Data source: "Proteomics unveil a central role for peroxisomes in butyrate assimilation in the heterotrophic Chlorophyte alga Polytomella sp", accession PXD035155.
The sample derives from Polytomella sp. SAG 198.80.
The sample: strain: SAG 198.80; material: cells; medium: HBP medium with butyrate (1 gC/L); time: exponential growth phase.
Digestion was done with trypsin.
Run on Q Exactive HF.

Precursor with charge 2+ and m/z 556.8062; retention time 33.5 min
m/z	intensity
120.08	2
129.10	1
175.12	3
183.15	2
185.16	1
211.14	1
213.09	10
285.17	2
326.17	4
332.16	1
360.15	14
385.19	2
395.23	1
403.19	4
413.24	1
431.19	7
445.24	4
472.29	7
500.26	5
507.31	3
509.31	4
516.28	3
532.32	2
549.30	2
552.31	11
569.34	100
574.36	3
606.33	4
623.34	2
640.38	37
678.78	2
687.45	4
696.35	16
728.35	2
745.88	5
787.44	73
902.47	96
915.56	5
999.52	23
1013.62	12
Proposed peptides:
1. LPDFAPPSIR, 0.99
Modified residues: none; Formula: C52H81N13O14; Precursor mass error: -4.3 ppm; Share of listed intensity explained: 83%; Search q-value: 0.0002; Observed mass: 1111.598 Da
Fragment matches:
ion	m/z
y5	569.34
y8	902.47
y7	787.44
y6	640.38
y9	999.52
int(PDF)	360.15
y5-NH3	552.31
int(PD)	213.09
int(PDFA)	431.19
y4	472.29
y9++	500.26
b3	326.17
y1	175.12
y5++	285.17
a2	183.15
immonium F	120.08
y6-NH3	623.34
b2	211.14
int(PPSI)	395.23